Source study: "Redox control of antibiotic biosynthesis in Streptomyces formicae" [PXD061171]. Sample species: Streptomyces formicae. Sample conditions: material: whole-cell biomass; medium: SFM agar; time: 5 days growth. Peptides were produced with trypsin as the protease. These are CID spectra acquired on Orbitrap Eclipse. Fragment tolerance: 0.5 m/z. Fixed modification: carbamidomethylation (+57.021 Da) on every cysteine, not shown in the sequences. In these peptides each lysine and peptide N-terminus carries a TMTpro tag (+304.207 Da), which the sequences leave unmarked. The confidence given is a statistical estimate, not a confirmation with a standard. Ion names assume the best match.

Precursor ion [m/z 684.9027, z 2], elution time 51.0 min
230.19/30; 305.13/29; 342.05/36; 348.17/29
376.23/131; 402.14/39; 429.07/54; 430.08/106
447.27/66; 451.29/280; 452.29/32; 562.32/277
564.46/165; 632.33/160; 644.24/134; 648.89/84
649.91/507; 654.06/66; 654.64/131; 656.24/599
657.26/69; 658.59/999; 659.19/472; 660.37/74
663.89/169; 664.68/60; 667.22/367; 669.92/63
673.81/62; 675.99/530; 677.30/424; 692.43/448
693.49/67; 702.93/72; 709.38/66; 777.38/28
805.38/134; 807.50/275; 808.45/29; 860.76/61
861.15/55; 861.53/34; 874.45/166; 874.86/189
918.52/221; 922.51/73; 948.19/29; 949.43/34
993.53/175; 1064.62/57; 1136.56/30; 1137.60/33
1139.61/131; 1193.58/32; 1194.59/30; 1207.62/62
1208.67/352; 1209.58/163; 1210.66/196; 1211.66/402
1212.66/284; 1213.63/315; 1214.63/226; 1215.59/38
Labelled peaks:
* 451.29 = y1
* 564.46 = y2
* 692.43 = y4
* 807.50 = y5
* 922.51 = y6
* 993.53 = y7
* 376.23 = b1
* 447.27 = b2
* 562.32 = b3
* 677.30 = b4
* 805.38 = b6
* 918.52 = b7
* 348.17 = a1
* 777.38 = a6
* 675.99 = prec-H2O++
* 452.29 = y1 isotope
* 693.49 = y4 isotope
* 808.45 = y5 isotope
Candidate: AADDGALK 0.99
PTMs: only the fixed ones | Precursor mass error: +0.2 ppm | Share of listed intensity explained: 31% | Bond coverage: 6 of 7 | Protein: NAD-dependent glyceraldehyde-3-phosphate dehydrogenase (KY5_1871c, A0A291Q5A1) | Protein's organism: Streptomyces formicae